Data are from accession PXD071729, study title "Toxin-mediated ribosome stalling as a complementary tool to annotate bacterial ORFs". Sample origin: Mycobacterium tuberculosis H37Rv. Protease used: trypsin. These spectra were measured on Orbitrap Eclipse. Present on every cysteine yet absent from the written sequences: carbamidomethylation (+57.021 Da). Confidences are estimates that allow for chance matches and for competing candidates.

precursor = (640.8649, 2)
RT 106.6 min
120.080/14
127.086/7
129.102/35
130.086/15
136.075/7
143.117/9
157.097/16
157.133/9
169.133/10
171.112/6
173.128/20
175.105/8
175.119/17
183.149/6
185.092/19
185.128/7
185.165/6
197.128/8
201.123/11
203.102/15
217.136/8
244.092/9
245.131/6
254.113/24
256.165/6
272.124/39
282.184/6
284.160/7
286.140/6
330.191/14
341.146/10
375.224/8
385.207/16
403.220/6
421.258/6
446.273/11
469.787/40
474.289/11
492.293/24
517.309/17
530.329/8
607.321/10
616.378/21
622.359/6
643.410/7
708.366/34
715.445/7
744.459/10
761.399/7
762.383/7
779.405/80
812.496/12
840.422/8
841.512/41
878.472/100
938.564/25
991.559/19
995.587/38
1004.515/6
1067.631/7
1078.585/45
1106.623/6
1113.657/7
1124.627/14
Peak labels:
129.10: a2
157.10: b2
175.12: y1
286.14: b3
421.26: y7(2+)
469.79: y8(2+)
530.33: y4
643.41: y5
744.46: y6
841.51: y7
938.56: y8
995.59: y9
1124.63: y10
Possible peptides:
* GVEGPPTIELLR - 99%
Elemental formula: C57H97N15O18; Error: +1.3 ppm; Cleavages seen: 8 of 11; Protein: Coenzyme A biosynthesis bifunctional protein CoaBC (coaBC, P9WNZ1); Location: 299-310; Organism: Mycobacterium tuberculosis; Observed mass: 1279.715 Da
Probable co-eluting peptide: TTSIVATDLFGR [z=2] - b2 203.10, b4 403.22, y4 492.29, y5 607.32, y6 708.37, y7 779.41, y8 878.47, y9 991.56, y10 1078.59